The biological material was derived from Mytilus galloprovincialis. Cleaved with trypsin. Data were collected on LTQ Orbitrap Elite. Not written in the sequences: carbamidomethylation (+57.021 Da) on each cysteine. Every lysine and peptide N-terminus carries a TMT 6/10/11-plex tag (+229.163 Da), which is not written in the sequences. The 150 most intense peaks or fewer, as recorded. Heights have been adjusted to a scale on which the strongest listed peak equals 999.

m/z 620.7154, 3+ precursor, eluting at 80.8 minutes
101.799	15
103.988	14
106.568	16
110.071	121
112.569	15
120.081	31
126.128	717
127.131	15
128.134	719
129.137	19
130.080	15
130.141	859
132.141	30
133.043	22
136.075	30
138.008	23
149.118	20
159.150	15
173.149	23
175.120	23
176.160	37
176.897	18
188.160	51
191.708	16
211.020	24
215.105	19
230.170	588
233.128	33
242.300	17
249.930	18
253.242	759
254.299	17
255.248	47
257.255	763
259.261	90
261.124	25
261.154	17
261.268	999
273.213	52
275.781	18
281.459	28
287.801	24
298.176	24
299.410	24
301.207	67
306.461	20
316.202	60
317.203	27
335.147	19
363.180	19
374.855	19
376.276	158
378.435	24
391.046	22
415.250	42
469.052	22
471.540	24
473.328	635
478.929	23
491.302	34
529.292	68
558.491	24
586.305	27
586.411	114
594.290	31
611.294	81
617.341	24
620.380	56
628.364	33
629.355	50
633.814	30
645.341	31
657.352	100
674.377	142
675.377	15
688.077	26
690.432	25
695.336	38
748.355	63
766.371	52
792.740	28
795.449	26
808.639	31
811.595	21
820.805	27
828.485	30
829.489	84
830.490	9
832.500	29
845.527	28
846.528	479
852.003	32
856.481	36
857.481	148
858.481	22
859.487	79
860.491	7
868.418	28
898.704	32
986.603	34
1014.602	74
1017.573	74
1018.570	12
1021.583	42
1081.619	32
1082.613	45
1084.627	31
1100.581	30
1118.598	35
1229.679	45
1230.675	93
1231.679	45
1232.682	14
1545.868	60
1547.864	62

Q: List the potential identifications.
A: ANNQKPYLPK (confidence 99%)

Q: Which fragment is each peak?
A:
126.128  tag reporter
127.131  tag reporter
128.134  tag reporter
129.137  tag reporter
130.141  tag reporter
136.075  Imm-Y
230.170  whole tag
273.213  a1
301.207  b1
376.276  y1
415.250  b2
473.328  y2
529.292  b3
586.411  y3
629.355  b7-NH3^2
657.352  b4
846.528  y5
1014.602  b5
Another precursor seems to contribute: FCGTASCTHYLCR/3 at m/z 621.28, with y1 175.120, y2 335.147, b3 594.290, y4 611.294, b4 695.336, y5 748.355, b5 766.371